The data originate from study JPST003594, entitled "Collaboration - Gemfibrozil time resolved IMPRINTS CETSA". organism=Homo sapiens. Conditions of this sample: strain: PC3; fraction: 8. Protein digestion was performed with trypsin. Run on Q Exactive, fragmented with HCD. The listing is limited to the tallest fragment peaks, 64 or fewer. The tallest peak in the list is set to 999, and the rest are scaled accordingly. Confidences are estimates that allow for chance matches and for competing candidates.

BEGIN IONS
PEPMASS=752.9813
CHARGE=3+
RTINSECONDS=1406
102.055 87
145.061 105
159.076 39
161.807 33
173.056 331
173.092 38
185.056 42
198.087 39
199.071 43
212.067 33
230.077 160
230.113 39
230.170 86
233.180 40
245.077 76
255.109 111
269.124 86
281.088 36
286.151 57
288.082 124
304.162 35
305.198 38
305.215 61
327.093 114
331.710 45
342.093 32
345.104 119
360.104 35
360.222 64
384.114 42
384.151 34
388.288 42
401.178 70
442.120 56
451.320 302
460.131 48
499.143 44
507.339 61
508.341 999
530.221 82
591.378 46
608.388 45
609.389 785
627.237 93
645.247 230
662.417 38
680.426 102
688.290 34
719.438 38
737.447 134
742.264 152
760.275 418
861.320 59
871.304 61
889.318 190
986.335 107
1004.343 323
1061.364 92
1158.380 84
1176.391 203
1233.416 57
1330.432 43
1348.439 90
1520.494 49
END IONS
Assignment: ERDEDDEDGDGDGDGATGK[TMTpro]
Match probability: 99%
Monoisotopic mass: 2255.9223 Da; Mass error: -0.1 ppm; Matched intensity: 87%; Backbone bonds with an ion: 16 of 18; From protein: Methionine aminopeptidase 2 (METAP2, P50579); Residues: 80-98; Stretches of unproven order: E1-R2, G13-D14
Identified fragments: a1+ = 102.055, internal-DG-CO = 145.061, internal-TG = 159.076, internal-DG = 173.056, internal-AT = 173.092, internal-GDG = 230.077, internal-GAT = 230.113, internal-DE = 245.077, b2-NH3+ = 269.124, b2+ = 286.151, internal-DGD = 288.082, y3++ = 305.198, cleaved tag = 305.215, y4-H2O++ = 331.710, internal-DED-H2O = 342.093, internal-DGDG = 345.104, internal-DED = 360.104, y5-H2O++ = 360.222, b3-NH3+ = 384.151, b3+ = 401.178, y1+ = 451.320, y2+ = 508.341, b4+ = 530.221, y3-H2O+ = 591.378, y3+ = 609.389, b5-H2O+ = 627.237, b5+ = 645.247, y4-H2O+ = 662.417, y4+ = 680.426, y5-H2O+ = 719.438, y5+ = 737.447, b6-H2O+ = 742.264, b6+ = 760.275, a7+ = 861.320, b7-H2O+ = 871.304, b7+ = 889.318, b8-H2O+ = 986.335, b8+ = 1004.343, b9+ = 1061.364, b10-H2O+ = 1158.380, b10+ = 1176.391, b11+ = 1233.416, b12-H2O+ = 1330.432, b12+ = 1348.439, b14+ = 1520.494